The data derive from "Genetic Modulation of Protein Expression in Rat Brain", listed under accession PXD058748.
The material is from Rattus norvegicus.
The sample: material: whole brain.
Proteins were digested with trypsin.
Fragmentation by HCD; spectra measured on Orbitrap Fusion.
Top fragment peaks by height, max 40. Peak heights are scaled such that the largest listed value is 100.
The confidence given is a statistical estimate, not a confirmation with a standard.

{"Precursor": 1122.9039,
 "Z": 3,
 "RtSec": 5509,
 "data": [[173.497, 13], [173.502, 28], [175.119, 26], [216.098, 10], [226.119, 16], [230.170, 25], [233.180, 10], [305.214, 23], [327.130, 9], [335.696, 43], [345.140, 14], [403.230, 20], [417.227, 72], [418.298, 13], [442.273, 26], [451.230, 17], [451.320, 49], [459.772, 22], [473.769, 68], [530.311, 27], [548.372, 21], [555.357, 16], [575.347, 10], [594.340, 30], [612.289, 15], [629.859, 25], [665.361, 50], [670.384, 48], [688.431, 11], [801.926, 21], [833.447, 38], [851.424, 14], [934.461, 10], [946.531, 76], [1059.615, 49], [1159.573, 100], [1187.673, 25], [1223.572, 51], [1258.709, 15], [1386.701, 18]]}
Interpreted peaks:
mz,ion
175.119,y(1)+ +R
451.230,y(3)+ +FE
226.119,y(3)++
665.361,y(5)+ +TL
851.424,y(7)+ +AD
1223.572,y(10)+ +PQM(ox)
612.289,y(10)++
442.273,b(1)+ +(tmtpro)-H
555.357,b(2)+ +L
670.384,b(3)+ +D
335.696,b(3)++
833.447,b(4)+ +Y
417.227,b(4)++
946.531,b(5)+ +L
473.769,b(5)++
1059.615,b(6)+ +I
530.311,b(6)++
1187.673,b(7)+ +Q
594.340,b(7)++
1258.709,b(8)+ +A
629.859,b(8)++
801.926,b(11)++ +TNE
934.461,y(8)-CH4SO+
1159.573,y(10)-CH4SO+
1386.701,y(12)-CH4SO+
216.098,internal TN
327.130,internal TNE-H2O
345.140,internal TNE
305.214,cleaved tag
Possible sequences: {"(tmtpro)-HLDYLIQATNETNVNIPQM(ox)ADTLFER": "99%"}
Mass error: +0.4 ppm
Bond coverage: 14 of 25
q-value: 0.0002
Source protein: Clathrin coat assembly protein AP180 (Snap91, Q05140)
Species: Rattus norvegicus
Observed mass: 3365.690 Da
Stretches of unproven order: T9-E11, T12-I16, P17-M19, A20-D21, T22-L23, F24-E25